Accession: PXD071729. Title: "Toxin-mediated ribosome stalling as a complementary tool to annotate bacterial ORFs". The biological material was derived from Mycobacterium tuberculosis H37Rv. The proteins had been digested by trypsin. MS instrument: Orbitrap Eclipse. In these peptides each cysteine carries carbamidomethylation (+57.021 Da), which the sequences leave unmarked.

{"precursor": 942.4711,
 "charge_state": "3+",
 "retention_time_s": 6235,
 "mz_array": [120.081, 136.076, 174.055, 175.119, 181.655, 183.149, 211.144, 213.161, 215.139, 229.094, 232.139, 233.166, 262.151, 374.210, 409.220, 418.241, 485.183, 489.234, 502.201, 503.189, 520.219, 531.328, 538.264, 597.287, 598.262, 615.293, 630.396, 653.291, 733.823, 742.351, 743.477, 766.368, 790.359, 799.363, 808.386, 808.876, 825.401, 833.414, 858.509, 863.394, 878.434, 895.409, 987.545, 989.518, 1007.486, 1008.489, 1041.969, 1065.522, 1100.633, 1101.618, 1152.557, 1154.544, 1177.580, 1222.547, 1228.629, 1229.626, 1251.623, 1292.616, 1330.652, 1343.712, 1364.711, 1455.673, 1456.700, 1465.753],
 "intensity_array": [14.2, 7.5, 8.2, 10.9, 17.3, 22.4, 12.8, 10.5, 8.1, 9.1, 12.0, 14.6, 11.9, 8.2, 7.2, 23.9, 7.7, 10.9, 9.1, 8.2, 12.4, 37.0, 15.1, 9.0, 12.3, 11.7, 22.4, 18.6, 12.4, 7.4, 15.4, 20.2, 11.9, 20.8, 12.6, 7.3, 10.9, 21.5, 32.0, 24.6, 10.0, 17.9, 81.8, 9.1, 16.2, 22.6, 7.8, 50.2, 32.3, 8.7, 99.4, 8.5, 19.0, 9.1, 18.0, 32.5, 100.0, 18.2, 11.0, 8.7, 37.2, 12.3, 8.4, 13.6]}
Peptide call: IFGPGGHKLDDDTEDQIEDLVLGVSR [90%]
Modifications: none
Elemental formula: C122H193N33O44
Error: +1.3 ppm
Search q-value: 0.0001
From protein: Phosphoglucosamine mutase (glmM, P9WN41)
Protein positions: 113-138
Observed mass: 2824.391 Da
Matched peaks:
175.12  y1
262.15  y2
418.24  y4
531.33  y5
630.40  y6
743.48  y7
858.51  y8
987.55  y9
1100.63  y10
1343.71  y12
1177.58  y21^2+
799.36  b15^2+
863.39  b16^2+
1041.97  b19^2+
1007.49  y18-18^2+
790.36  b15-18^2+
233.17  a2
120.08  immonium F